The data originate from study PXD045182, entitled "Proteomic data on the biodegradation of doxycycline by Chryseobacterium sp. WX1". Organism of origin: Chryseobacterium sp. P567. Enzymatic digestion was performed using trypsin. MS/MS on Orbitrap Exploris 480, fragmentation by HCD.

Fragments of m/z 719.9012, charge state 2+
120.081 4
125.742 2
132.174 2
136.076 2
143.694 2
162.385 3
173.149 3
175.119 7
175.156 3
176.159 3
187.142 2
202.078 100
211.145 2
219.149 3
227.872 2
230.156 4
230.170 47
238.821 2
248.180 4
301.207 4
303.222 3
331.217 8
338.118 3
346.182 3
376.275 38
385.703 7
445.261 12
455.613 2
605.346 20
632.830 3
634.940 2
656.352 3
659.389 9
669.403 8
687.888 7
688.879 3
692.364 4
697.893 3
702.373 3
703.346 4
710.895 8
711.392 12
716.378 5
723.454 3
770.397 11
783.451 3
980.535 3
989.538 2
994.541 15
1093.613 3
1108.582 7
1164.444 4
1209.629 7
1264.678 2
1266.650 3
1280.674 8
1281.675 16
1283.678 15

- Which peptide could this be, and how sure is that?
  [+229.1629]-TNPNNPIIGNR
Certainty: very strong

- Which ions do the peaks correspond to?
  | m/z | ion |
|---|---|
| 175.12 | y1 |
| 230.17 | tag ion |
| 303.22 | a1 |
| 331.22 | b1 |
| 346.18 | y3 |
| 445.26 | b2 |
| 656.35 | b4 |
| 669.40 | y6 |
| 710.90 | precursor-H2O²⁺ |
| 711.39 | precursor-NH3²⁺ |
| 770.40 | b5 |
| 783.45 | y7 |
| 980.54 | b7 |
| 994.54 | y9 |
| 1093.61 | b8 |
| 1108.58 | y10 |
| 1264.68 | b10 |